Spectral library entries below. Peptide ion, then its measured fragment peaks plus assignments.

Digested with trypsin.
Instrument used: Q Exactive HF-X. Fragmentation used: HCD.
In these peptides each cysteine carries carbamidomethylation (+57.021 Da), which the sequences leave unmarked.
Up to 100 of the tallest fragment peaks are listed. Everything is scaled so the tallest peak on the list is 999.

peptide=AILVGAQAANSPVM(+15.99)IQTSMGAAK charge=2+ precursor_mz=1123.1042
101.07 (Intensität 42) Q immonium
129.10 (Intensität 47) y1-H2O
147.11 (Intensität 78) y1
157.14 (Intensität 137) a2
185.13 (Intensität 457) b2
185.17 (Intensität 76) int. LV-CO
200.11 (Intensität 77) int. AQ
213.16 (Intensität 58) int. LV
218.15 (Intensität 153) y2
228.14 (Intensität 63) int. VGA
253.19 (Intensität 96)
257.13 (Intensität 123) int. GAQ
270.18 (Intensität 58) int. LVG
271.14 (Intensität 74) int. AQA
289.19 (Intensität 72) y3
298.22 (Intensität 999) b3
299.18 (Intensität 42)
313.19 (Intensität 102)
313.23 (Intensität 51)
324.23 (Intensität 51)
328.17 (Intensität 150) int. GAQA
341.22 (Intensität 146) int. LVGA
344.17 (Intensität 48)
346.21 (Intensität 353) y4
355.24 (Intensität 110)
356.20 (Intensität 149) int. VGAQ
367.24 (Intensität 42)
369.29 (Intensität 118) a4
384.27 (Intensität 52)
397.29 (Intensität 231) b4
399.20 (Intensität 152)
412.26 (Intensität 251)
423.30 (Intensität 47)
426.27 (Intensität 154)
427.23 (Intensität 59)
441.25 (Intensität 56)
454.31 (Intensität 147) b5
469.28 (Intensität 81)
477.25 (Intensität 151) y5
480.33 (Intensität 87)
497.35 (Intensität 133) a6
498.27 (Intensität 76)
512.29 (Intensität 69)
523.30 (Intensität 46)
525.35 (Intensität 324) b6
540.32 (Intensität 137)
542.37 (Intensität 78)
554.34 (Intensität 91)
564.29 (Intensität 245) y6
583.34 (Intensität 62)
600.28 (Intensität 94)
611.36 (Intensität 162)
625.39 (Intensität 98)
636.38 (Intensität 55) b7-NH3
653.41 (Intensität 235) b7
665.34 (Intensität 334) y7
679.42 (Intensität 46)
681.33 (Intensität 43)
682.41 (Intensität 89)
696.43 (Intensität 98)
699.35 (Intensität 52)
706.43 (Intensität 64) b8-H2O
707.42 (Intensität 52) b8-NH3
724.44 (Intensität 457) b8
776.38 (Intensität 66) y8-NH3
793.40 (Intensität 334) y8
795.48 (Intensität 197) b9
809.39 (Intensität 50)
812.43 (Intensität 48)
852.43 (Intensität 47)
906.48 (Intensität 182) y9
909.53 (Intensität 74) b10
916.45 (Intensität 51) y19-NH3²⁺
965.99 (Intensität 52) y20-NH3²⁺
974.50 (Intensität 65) y20²⁺
979.54 (Intensität 53) b11-NH3
989.52 (Intensität 78) y10-CH4SO
996.56 (Intensität 248) b11
1053.52 (Intensität 188) y10
1065.06 (Intensität 78)
1114.08 (Intensität 95)
1185.65 (Intensität 290) y12-CH4SO
1249.64 (Intensität 844) y12
1272.68 (Intensität 175) y13-CH4SO
1336.68 (Intensität 438) y13
1386.72 (Intensität 173) y14-CH4SO
1433.69 (Intensität 86) y14-NH3
1450.72 (Intensität 507) y14
1457.76 (Intensität 164) y15-CH4SO
1504.73 (Intensität 80) y15-NH3
1521.76 (Intensität 449) y15
1528.80 (Intensität 119) y16-CH4SO
1529.78 (Intensität 56)
1575.76 (Intensität 54) y16-NH3
1592.80 (Intensität 347) y16
1703.84 (Intensität 67) y17-NH3
1720.86 (Intensität 95) y17
1784.92 (Intensität 52) y19-CH4SO
1791.91 (Intensität 44) y18
1848.92 (Intensität 146) y19
Assignment confidence: 0.99

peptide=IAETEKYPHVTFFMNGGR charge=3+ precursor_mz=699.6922
101.07 (Intensität 11)
110.07 (Intensität 16) H immonium
115.09 (Intensität 11)
120.08 (Intensität 148) F immonium
129.10 (Intensität 33)
130.09 (Intensität 11)
133.09 (Intensität 11)
136.08 (Intensität 61) Y immonium
145.10 (Intensität 11)
147.11 (Intensität 22)
157.14 (Intensität 37) a2
175.12 (Intensität 19) y1
185.13 (Intensität 60) b2
200.14 (Intensität 15)
201.09 (Intensität 20)
210.03 (Intensität 20)
215.14 (Intensität 39)
216.10 (Intensität 11)
228.14 (Intensität 16)
240.14 (Intensität 52)
243.14 (Intensität 43)
258.15 (Intensität 23)
284.20 (Intensität 15)
294.19 (Intensität 10)
300.94 (Intensität 36)
303.14 (Intensität 14)
309.19 (Intensität 999)
329.19 (Intensität 11)
357.18 (Intensität 24)
363.11 (Intensität 16)
391.10 (Intensität 95)
395.23 (Intensität 13)
398.21 (Intensität 12)
416.22 (Intensität 33)
417.94 (Intensität 15)
473.25 (Intensität 23)
478.74 (Intensität 15)
487.26 (Intensität 23)
497.28 (Intensität 16)
499.29 (Intensität 10)
515.29 (Intensität 26)
521.28 (Intensität 25)
534.25 (Intensität 23) y5
535.28 (Intensität 40) b9²⁺
541.31 (Intensität 14)
550.31 (Intensität 13)
551.29 (Intensität 13)
558.33 (Intensität 10)
568.32 (Intensität 30)
569.30 (Intensität 16)
582.33 (Intensität 15)
586.33 (Intensität 81)
595.81 (Intensität 32)
600.34 (Intensität 19)
631.82 (Intensität 15) y11²⁺
632.31 (Intensität 14)
654.39 (Intensität 14)
662.00 (Intensität 20)
681.33 (Intensität 27) y6
694.01 (Intensität 17) prec-NH3³⁺
710.40 (Intensität 10)
711.38 (Intensität 11)
777.40 (Intensität 12) y13²⁺
777.90 (Intensität 12) y13²⁺+i
812.43 (Intensität 17)
828.39 (Intensität 32) y7
835.43 (Intensität 11) b7
841.93 (Intensität 11) y14²⁺
892.45 (Intensität 19) y15²⁺
920.47 (Intensität 20)
926.46 (Intensität 15)
927.46 (Intensität 35)
929.45 (Intensität 82) y8
956.96 (Intensität 15) y16²⁺
957.47 (Intensität 24) y16²⁺+i
977.49 (Intensität 66)
992.49 (Intensität 26) y17²⁺
1028.52 (Intensität 18) y9
1040.54 (Intensität 14)
1140.55 (Intensität 28)
1154.60 (Intensität 25)
1190.61 (Intensität 14)
1262.63 (Intensität 35) y11
1426.69 (Intensität 11)
Assignment confidence: 0.99

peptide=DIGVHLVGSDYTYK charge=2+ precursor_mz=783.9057
110.07 (Intensität 140) H immonium
120.08 (Intensität 239)
127.09 (Intensität 51)
129.10 (Intensität 210) y1-H2O
130.09 (Intensität 80) y1-NH3
131.08 (Intensität 77)
136.07 (Intensität 42)
136.08 (Intensität 532) Y immonium
147.11 (Intensität 213) y1
155.08 (Intensität 47)
159.08 (Intensität 90)
175.12 (Intensität 55)
201.13 (Intensität 123) a2
216.10 (Intensität 37)
229.12 (Intensität 98) b2
249.16 (Intensität 58)
251.11 (Intensität 43)
251.15 (Intensität 89) int. HL
258.15 (Intensität 46) a3
269.13 (Intensität 70)
276.16 (Intensität 57)
281.13 (Intensität 35)
282.19 (Intensität 32)
285.16 (Intensität 41)
286.14 (Intensität 304) b3
294.16 (Intensität 35) int. GVH
300.92 (Intensität 85)
300.96 (Intensität 51)
309.12 (Intensität 43)
309.19 (Intensität 999)
312.19 (Intensität 37)
322.14 (Intensität 64)
326.15 (Intensität 59)
338.15 (Intensität 43)
340.20 (Intensität 66)
348.16 (Intensität 44)
350.23 (Intensität 37) int. VHL
357.22 (Intensität 64) int. LVGS
359.27 (Intensität 44)
366.15 (Intensität 49)
368.20 (Intensität 44)
389.25 (Intensität 58)
397.22 (Intensität 39)
407.25 (Intensität 49) int. IGVH
408.19 (Intensität 94) y7-H2O²⁺
411.23 (Intensität 77) y3
418.07 (Intensität 37)
425.22 (Intensität 61)
425.28 (Intensität 67)
458.24 (Intensität 33)
461.24 (Intensität 46)
494.28 (Intensität 71) a5
522.28 (Intensität 244) b5
524.35 (Intensität 98)
552.30 (Intensität 235)
566.37 (Intensität 37)
574.30 (Intensität 138) y4
580.81 (Intensität 80)
590.29 (Intensität 34)
591.80 (Intensität 342) y10²⁺
607.36 (Intensität 75) a6
619.42 (Intensität 34)
635.36 (Intensität 167) b6
637.43 (Intensität 46)
641.33 (Intensität 128)
669.85 (Intensität 131) y12²⁺
670.34 (Intensität 57)
671.36 (Intensität 88)
726.39 (Intensität 137) y13²⁺
734.43 (Intensität 149) b7
736.40 (Intensität 641)
740.41 (Intensität 84)
765.40 (Intensität 38)
766.38 (Intensität 58)
774.90 (Intensität 71) prec-H2O²⁺
775.40 (Intensität 104) prec-NH3²⁺
776.37 (Intensität 54)
791.46 (Intensität 32) b8
833.38 (Intensität 261) y7
835.47 (Intensität 66)
921.45 (Intensität 32)
932.45 (Intensität 294) y8
949.51 (Intensität 60)
993.52 (Intensität 117) b10
1006.53 (Intensität 83)
1007.55 (Intensität 32)
1015.05 (Intensität 42)
1045.53 (Intensität 232) y9
1087.53 (Intensität 49)
1091.55 (Intensität 120)
1092.54 (Intensität 54)
1103.59 (Intensität 147)
1156.58 (Intensität 60) b11
1160.60 (Intensität 124)
1182.60 (Intensität 240) y10
1190.61 (Intensität 76)
1239.61 (Intensität 49) b12-H2O
1247.63 (Intensität 60)
1257.65 (Intensität 66)
1338.70 (Intensität 34) y12
Assignment confidence: 0.99

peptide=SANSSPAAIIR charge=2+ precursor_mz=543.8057
102.06 (Intensität 177)
104.05 (Intensität 117)
110.07 (Intensität 136)
116.07 (Intensität 152)
120.08 (Intensität 999)
129.07 (Intensität 75)
129.10 (Intensität 497)
130.09 (Intensität 141)
131.08 (Intensität 217) a2
136.08 (Intensität 164)
141.07 (Intensität 53) b2-H2O
143.08 (Intensität 149)
147.11 (Intensität 263)
158.09 (Intensität 136) y1-NH3
159.08 (Intensität 166) b2
159.09 (Intensität 55)
161.09 (Intensität 174)
171.08 (Intensität 347)
175.12 (Intensität 197) y1
183.12 (Intensität 86)
186.09 (Intensität 138)
189.09 (Intensität 212)
197.13 (Intensität 55)
199.11 (Intensität 58)
200.14 (Intensität 103)
201.13 (Intensität 118)
202.08 (Intensität 115)
204.14 (Intensität 75)
215.14 (Intensität 59)
218.15 (Intensität 79)
219.15 (Intensität 117)
224.07 (Intensität 56)
228.14 (Intensität 63)
231.12 (Intensität 59)
233.17 (Intensität 213)
237.10 (Intensität 93)
240.14 (Intensität 77)
244.09 (Intensität 88)
249.13 (Intensität 67)
251.13 (Intensität 70)
258.15 (Intensität 83)
263.11 (Intensität 63)
264.11 (Intensität 64)
269.09 (Intensität 94)
273.12 (Intensität 72) b3
276.17 (Intensität 89)
277.12 (Intensität 54)
300.12 (Intensität 276)
300.95 (Intensität 54)
305.19 (Intensität 57)
315.14 (Intensität 58)
318.13 (Intensität 118)
320.71 (Intensität 123) y6²⁺
338.19 (Intensität 196)
347.18 (Intensität 80)
347.68 (Intensität 138)
384.12 (Intensität 63)
389.25 (Intensität 60)
416.15 (Intensität 64)
420.71 (Intensität 94)
423.21 (Intensität 65)
430.24 (Intensität 53)
434.17 (Intensität 68)
446.24 (Intensität 152)
452.18 (Intensität 109)
467.25 (Intensität 60)
510.24 (Intensität 457)
518.29 (Intensität 54)
525.32 (Intensität 76)
527.21 (Intensität 68)
535.31 (Intensität 114)
547.28 (Intensität 57)
559.33 (Intensität 179)
589.33 (Intensität 220)
623.33 (Intensität 326)
634.31 (Intensität 163)
640.42 (Intensität 779) y6
648.33 (Intensität 60)
692.35 (Intensität 65)
693.35 (Intensität 219)
694.35 (Intensität 355)
702.42 (Intensität 61)
706.40 (Intensität 253)
718.28 (Intensität 114)
727.46 (Intensität 231) y7
747.40 (Intensität 78)
770.40 (Intensität 342)
809.38 (Intensität 84)
810.38 (Intensität 87)
814.49 (Intensität 186) y8
817.44 (Intensität 56)
829.48 (Intensität 74)
835.44 (Intensität 182)
840.41 (Intensität 94)
860.48 (Intensität 80)
865.34 (Intensität 122)
899.44 (Intensität 207)
900.50 (Intensität 65)
928.53 (Intensität 125) y9
996.43 (Intensität 88)
Assignment confidence: 0.99